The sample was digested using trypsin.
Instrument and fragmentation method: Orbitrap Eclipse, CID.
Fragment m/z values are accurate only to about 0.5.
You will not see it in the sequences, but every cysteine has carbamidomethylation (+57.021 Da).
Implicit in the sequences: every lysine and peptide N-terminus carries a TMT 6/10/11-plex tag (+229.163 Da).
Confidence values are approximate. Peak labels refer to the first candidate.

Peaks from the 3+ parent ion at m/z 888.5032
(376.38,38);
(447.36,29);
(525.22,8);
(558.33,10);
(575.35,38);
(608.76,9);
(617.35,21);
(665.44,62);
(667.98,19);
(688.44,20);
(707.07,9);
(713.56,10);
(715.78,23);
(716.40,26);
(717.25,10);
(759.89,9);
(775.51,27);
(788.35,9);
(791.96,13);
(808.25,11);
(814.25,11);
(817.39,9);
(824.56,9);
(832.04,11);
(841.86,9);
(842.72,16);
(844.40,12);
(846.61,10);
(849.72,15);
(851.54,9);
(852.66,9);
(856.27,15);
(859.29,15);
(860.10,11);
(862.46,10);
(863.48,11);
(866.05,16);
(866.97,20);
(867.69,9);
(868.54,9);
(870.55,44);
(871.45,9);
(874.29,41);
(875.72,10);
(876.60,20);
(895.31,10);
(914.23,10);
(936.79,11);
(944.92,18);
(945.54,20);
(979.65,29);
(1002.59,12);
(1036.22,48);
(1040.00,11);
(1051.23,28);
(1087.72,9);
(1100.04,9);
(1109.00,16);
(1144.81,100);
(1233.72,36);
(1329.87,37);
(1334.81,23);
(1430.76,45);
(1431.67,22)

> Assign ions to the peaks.
376.38 (y1), 447.36 (y2), 575.35 (y3), 688.44 (y4), 775.51 (y5), 1233.72 (y9), 617.35 (y9++), 1334.81 (y10), 667.98 (y10++), 1329.87 (b10), 665.44 (b10++), 1430.76 (b11), 715.78 (b11++), 944.92 (b15++), 1144.81 (b19++), 558.33 (y3-NH3), 707.07 (b11-H2O++), 979.65 (b16-H2O++), 1036.22 (b17-H2O++), 1100.04 (b18-H2O++), 1002.59 (b7 or y16++), 1431.67 (b11 13C)

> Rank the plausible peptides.
SLTETLQNNVTPYVVSLQAK
Match confidence: 0.99

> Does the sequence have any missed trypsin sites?
No missed cleavages.

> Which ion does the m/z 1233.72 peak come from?
The peak at m/z 1233.72 is y9: the last 9 residues (PYVVSLQAK), charge 1+.

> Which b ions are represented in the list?
b10, b11, b15 and b19.